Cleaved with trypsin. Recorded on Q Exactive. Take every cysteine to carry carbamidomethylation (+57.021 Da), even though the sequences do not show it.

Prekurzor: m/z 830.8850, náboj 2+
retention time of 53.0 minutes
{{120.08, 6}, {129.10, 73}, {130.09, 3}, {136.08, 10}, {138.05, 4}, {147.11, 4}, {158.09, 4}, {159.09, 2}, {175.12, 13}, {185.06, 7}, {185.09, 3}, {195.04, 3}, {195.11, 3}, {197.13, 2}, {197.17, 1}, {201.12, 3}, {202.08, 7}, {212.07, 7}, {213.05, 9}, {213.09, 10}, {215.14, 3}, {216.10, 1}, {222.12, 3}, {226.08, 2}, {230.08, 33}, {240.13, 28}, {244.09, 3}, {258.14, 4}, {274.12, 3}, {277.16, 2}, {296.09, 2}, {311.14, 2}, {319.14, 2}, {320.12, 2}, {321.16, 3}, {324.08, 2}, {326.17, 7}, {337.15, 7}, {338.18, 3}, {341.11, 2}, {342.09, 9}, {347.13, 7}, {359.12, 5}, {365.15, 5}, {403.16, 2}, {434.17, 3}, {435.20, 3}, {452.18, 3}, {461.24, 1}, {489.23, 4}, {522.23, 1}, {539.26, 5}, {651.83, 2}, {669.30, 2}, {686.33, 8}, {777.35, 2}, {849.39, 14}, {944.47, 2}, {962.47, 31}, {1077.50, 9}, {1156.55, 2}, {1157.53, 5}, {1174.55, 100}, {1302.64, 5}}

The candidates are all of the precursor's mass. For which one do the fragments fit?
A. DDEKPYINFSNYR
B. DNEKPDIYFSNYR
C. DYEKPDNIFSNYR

B
b and y ion matches: 4 for A, 12 for B and 4 for C.

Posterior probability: 99%
Interpreted peaks: 120.08 imm(F), 136.08 imm(Y), 158.09 y_1-NH3, 175.12 y_1, 185.09 internal PD-CO, 202.08 a_2, 212.07 b_2-H2O, 213.05 b_2-NH3, 213.09 internal PD, 216.10 internal NE-CO, 226.08 internal NE-H2O, 230.08 b_2, 240.13 internal EK-H2O, 244.09 internal NE, 258.14 internal EK, 277.16 internal IY, 311.14 internal YF, 321.16 y_2-NH3, 326.17 internal PDI, 338.18 y_2, 341.11 b_3-H2O, 342.09 b_3-NH3, 347.13 internal SNY-H2O, 359.12 b_3, 365.15 internal SNY, 435.20 y_3-NH3, 489.23 internal PDIY, 522.23 y_4-NH3, 539.26 y_4, 651.83 y_10++, 669.30 y_5-NH3, 686.33 y_5, 849.39 y_6, 944.47 y_7-H2O, 962.47 y_7, 1077.50 y_8, 1156.55 y_9-H2O, 1157.53 y_9-NH3, 1174.55 y_9, 1302.64 y_10